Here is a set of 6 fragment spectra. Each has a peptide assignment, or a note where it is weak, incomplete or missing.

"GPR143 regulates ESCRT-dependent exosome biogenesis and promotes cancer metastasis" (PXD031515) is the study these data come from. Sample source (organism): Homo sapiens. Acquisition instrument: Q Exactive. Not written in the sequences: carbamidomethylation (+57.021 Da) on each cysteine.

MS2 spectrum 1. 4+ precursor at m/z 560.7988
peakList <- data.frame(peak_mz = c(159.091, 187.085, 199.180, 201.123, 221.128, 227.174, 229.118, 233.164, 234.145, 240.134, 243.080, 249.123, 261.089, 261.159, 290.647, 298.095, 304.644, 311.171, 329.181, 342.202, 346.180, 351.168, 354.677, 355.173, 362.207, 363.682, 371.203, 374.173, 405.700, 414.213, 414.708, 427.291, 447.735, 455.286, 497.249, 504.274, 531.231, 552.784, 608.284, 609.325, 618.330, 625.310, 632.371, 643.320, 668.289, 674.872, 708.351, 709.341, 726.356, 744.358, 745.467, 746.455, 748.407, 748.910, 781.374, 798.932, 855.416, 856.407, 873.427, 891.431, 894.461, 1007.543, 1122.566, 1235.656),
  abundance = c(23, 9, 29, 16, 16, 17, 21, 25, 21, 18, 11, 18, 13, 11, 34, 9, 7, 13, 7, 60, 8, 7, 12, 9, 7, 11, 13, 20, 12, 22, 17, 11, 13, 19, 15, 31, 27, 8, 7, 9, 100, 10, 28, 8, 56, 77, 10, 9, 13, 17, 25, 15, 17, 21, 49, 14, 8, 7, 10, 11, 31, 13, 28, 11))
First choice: EKAWQTFIIDLLLHCHSK via the M+1 peak (99%)
Modified residues: only the fixed ones
Cleavages seen: 13 of 17
Neutral mass: 2239.166 Da (M+1 peak)
Residues whose order the peaks leave open: E1-A3, W4-Q5, S17-K18
Ion assignments: y10++ at 618.330; y11++ at 674.872; internal-IID at 342.202; y5 at 668.289; y6 at 781.374; y8++ at 504.274; y7 at 894.461; internal-II-CO at 199.180; y9 at 1122.566; y4 at 531.231; internal-FI-CO at 233.164; immonium W at 159.091; y2 at 234.145; internal-ID at 229.118; y12++ iso1 at 748.910; internal-IIDL at 455.286; internal-TF at 249.123; b2-H2O at 240.134; y12++ at 748.407; internal-II at 227.174; b6 at 744.358; internal-TF-CO at 221.128; internal-ID-CO at 201.123; b4-H2O at 497.249; y13++ at 798.932; y8 at 1007.543; b6-H2O at 726.356; y7++ at 447.735; y3 at 371.203; b3-H2O at 311.171; internal-FI at 261.159; b6-H2O++ at 363.682; b7 at 891.431; y10 at 1235.656; b5-H2O at 625.310; b7-H2O at 873.427; y10-H2O++ at 609.325; internal-HC at 298.095; b5 at 643.320; y9-H2O++ at 552.784; b3 at 329.181; internal-TFI at 362.207

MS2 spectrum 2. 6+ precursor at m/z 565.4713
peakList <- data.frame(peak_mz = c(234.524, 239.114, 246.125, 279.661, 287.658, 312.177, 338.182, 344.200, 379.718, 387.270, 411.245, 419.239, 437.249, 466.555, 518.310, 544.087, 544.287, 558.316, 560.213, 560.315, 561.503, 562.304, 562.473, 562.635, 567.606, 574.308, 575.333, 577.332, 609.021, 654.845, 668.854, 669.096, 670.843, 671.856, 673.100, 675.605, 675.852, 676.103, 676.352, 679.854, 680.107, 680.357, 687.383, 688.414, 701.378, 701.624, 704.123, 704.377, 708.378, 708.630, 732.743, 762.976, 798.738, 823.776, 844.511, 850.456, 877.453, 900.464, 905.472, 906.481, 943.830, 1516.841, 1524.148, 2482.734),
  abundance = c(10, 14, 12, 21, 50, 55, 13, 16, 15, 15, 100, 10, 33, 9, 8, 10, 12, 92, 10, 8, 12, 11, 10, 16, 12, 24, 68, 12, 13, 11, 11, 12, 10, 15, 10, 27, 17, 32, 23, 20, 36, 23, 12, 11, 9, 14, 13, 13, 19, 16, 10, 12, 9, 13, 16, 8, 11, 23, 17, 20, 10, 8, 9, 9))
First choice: HTVVHLACICHSFHYIKRLLETLFVHR via the M+1 peak (99%)
Modified residues: only the fixed ones
Cleavages seen: 13 of 26
Neutral mass: 3386.784 Da (M+1 peak)
Residues whose order the peaks leave open: H1-T2, I9-C10, H11-F13, H14-Y15, I16-L23, H26-R27
Ion assignments: y3 at 411.245; y4 at 558.316; y2 at 312.177; b5++ at 287.658; b4 at 437.249; b5 at 574.308; y4++ at 279.661; b6++ at 344.200; parent-H2O^6 iso2 at 562.635; b7++ at 379.718; b2 at 239.114; y14+++ at 609.021; b3 at 338.182; y19+++ at 823.776; y12++ at 762.976; parent-H2O^6 at 562.304; y17+++ at 732.743; parent-H2O^6 iso1 at 562.473; b23+++ at 943.830; b4-H2O at 419.239

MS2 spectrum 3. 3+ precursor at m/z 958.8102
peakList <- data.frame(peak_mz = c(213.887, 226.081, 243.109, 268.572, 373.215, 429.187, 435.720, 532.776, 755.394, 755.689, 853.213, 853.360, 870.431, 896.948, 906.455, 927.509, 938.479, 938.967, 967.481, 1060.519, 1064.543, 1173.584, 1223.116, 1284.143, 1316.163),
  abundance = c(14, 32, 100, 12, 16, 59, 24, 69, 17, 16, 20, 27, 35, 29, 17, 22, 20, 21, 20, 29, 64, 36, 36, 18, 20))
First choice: not identified
Neutral mass: 2873.409 Da

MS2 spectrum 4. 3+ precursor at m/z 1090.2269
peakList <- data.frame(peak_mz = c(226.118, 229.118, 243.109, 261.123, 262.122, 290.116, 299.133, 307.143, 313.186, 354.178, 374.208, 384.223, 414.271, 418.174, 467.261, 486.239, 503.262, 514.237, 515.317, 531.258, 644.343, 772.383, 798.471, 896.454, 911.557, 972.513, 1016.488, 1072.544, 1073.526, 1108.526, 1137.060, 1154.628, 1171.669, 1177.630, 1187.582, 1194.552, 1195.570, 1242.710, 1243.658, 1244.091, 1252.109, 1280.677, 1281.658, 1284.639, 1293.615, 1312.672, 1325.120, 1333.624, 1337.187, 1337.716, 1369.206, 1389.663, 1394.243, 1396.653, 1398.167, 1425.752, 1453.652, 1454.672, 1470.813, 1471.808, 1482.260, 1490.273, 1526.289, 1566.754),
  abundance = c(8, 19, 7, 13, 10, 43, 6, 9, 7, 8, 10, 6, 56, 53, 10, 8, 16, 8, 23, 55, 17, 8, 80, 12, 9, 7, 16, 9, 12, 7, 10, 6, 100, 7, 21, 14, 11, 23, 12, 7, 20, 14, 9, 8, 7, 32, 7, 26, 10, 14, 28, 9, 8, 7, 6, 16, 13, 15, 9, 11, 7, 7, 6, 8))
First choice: unassigned
Neutral mass: 3267.659 Da

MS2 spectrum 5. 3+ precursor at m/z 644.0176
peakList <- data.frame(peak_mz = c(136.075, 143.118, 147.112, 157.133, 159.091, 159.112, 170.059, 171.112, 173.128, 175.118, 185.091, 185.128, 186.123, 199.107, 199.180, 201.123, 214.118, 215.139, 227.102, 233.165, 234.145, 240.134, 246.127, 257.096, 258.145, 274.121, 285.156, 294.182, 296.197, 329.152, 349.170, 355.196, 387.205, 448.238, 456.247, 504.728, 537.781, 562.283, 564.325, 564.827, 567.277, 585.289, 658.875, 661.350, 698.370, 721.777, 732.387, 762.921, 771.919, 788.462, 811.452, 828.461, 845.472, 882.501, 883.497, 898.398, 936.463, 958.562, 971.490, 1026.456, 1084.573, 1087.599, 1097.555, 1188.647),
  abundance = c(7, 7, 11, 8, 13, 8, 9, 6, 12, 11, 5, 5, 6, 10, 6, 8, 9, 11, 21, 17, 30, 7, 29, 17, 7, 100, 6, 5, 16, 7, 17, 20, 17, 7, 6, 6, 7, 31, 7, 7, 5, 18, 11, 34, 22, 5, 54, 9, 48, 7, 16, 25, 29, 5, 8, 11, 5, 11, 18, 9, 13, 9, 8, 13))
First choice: LCIPEKTEILAVNVDSK via the M+1 peak (99%)
Modified residues: only the fixed ones
Cleavages seen: 14 of 16
Neutral mass: 1929.031 Da (M+1 peak)
Residues whose order the peaks leave open: L1-C2, P4-E5
Ion assignments: b2 at 274.121; y7 at 732.387; y14++ at 771.919; y6 at 661.350; y5 at 562.283; y2 at 234.145; y8 at 845.472; a2 at 246.127; y15++ at 828.461; internal-PEKTEI at 698.370; internal-PE at 227.102; internal-PEK at 355.196; b8 at 971.490; internal-PEKTE at 585.289; y3 at 349.170; b3 at 387.205; y11 at 1188.647; b9 at 1084.573; y12++ at 658.875; y1 at 147.112; y9 at 958.562; internal-PE-CO at 199.107; y10 at 1087.599; y14-H2O++ at 762.921; internal-VN at 214.118; internal-LA-CO at 157.133; internal-EK at 258.145; internal-EK-H2O at 240.134; internal-AV-CO at 143.118; y4 at 448.238; internal-PEKT at 456.247; internal-AV at 171.112; internal-VN-CO at 186.123; internal-AVN at 285.156; internal-LA at 185.128

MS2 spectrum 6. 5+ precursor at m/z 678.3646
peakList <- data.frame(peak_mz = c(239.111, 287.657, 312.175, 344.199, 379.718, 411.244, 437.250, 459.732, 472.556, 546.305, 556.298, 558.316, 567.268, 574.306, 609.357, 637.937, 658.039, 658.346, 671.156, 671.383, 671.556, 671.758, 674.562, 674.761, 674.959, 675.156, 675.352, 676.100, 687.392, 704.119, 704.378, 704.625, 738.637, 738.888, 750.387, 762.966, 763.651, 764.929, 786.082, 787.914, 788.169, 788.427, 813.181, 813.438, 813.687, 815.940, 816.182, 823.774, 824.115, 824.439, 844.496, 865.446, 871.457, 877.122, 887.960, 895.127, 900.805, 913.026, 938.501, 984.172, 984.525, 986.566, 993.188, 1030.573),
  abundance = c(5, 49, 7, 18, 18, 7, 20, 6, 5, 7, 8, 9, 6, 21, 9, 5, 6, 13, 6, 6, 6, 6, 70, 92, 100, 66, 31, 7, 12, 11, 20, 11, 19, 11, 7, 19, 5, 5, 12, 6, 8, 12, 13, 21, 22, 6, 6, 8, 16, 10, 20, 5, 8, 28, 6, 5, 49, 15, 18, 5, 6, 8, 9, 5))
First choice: HTVVHLACICHSFHYIKRLLETLFVHR via the M+1 peak (99%)
Modified residues: only the fixed ones
Cleavages seen: 15 of 26
Neutral mass: 3386.787 Da (M+1 peak)
Residues whose order the peaks leave open: H1-T2, C10-S12, I16-T22, H26-R27
Ion assignments: parent-NH3^5 iso1 at 674.959; parent-NH3^5 at 674.761; parent-H2O^5 at 674.562; parent-NH3^5 iso2 at 675.156; b5++ at 287.657; y21+++ at 900.805; parent-NH3^5 iso3 at 675.352; y20+++ at 877.122; b5 at 574.306; y13++ at 844.496; b4 at 437.250; y12++ at 762.966; b6++ at 344.199; y22+++ at 938.501; b7++ at 379.718; y19+++ iso1 at 824.115; y14++ at 913.026; y18+++ at 786.082; b6 at 687.392; y19+++ iso2 at 824.439; y4 at 558.316; y15++ at 986.566; b5-H2O at 556.298; y19+++ at 823.774; y3 at 411.244; y2 at 312.175; a5 at 546.305; y5 at 671.383; b14+++ at 567.268; y15+++ at 658.039; b8++ at 459.732; b2 at 239.111; b12+++ at 472.556; y23+++ at 984.172